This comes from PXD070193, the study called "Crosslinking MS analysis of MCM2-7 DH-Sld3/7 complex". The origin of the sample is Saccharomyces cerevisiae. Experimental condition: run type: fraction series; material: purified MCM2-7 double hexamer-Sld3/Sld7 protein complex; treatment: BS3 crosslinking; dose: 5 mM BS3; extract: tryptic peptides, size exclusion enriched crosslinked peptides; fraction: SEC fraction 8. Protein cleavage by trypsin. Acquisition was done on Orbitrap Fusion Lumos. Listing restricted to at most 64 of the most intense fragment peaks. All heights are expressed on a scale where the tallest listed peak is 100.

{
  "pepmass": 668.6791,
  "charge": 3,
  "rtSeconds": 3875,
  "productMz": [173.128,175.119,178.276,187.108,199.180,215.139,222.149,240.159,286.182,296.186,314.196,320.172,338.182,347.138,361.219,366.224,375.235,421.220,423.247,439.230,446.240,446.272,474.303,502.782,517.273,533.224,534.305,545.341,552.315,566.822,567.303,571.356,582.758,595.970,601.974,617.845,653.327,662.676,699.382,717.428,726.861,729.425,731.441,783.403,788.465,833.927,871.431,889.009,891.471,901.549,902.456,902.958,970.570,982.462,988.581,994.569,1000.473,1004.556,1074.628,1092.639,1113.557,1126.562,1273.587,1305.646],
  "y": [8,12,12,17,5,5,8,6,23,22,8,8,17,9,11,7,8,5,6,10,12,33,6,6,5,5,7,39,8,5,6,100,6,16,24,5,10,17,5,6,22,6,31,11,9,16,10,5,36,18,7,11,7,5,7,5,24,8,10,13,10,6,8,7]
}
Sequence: SLHTLFGDELC(+57.02)K(+58.01)VASLR
ID confidence: 75%
Ion assignments:
173.128	a_2+
175.119	y_1+
215.139	int(TL)
320.172	b_3-H2O+
338.182	b_3+
347.138	int(C(+57.02)K(+58.01))
366.224	y_6++
375.235	y_3+
421.220	b_4-H2O+
439.230	b_4+
446.240	y_7++
446.272	y_4+
502.782	y_8++
534.305	b_5-H2O+
545.341	y_5+
552.315	b_5+
567.303	y_9++
601.974	y_15+++
653.327	y_11++
662.676	parent-H2O+++
699.382	b_6+
726.861	y_12++
731.441	y_6+
783.403	y_13++
833.927	y_14++
871.431	b_8+
891.471	y_7+
902.456	y_15++
902.958	y_15++ 13C
982.462	b_9-H2O+
1000.473	b_9+
1004.556	y_8+
1113.557	b_10+
1273.587	b_11+
1305.646	y_11+